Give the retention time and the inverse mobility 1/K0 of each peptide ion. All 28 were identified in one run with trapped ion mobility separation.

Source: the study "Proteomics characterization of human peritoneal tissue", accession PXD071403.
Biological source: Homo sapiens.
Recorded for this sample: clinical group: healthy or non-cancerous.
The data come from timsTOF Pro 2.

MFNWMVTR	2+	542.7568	58.9	0.862
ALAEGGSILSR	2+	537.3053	29.6	0.897
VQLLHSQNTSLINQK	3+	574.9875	28.1	0.820
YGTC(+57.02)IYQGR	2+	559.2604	18.9	0.870
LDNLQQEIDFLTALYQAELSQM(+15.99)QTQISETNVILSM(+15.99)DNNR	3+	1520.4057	86.5	1.287
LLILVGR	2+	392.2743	45.9	0.776
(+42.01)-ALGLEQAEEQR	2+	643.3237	46.6	0.951
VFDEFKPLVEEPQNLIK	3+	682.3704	66.7	0.875
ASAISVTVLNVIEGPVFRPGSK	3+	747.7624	75.6	1.001
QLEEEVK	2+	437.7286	8.7	0.810
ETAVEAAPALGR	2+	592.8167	22.8	0.891
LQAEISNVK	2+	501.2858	16.5	0.852
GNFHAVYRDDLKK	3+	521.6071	10.9	0.802
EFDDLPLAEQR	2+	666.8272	44.5	0.950
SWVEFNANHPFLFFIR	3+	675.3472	80.8	0.921
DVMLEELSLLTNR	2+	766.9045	80.0	1.025
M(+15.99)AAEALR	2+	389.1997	5.5	0.741
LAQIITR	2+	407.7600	21.6	0.772
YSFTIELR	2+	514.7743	56.0	0.838
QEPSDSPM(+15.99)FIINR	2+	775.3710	38.8	1.031
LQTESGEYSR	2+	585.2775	8.6	0.900
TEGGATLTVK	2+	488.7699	11.6	0.816
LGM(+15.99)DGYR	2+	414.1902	8.0	0.763
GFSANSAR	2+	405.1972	6.2	0.775
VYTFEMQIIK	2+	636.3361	60.4	0.960
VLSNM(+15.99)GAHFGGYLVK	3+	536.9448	34.6	0.841
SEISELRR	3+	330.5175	11.3	0.682
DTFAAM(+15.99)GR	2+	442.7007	9.1	0.791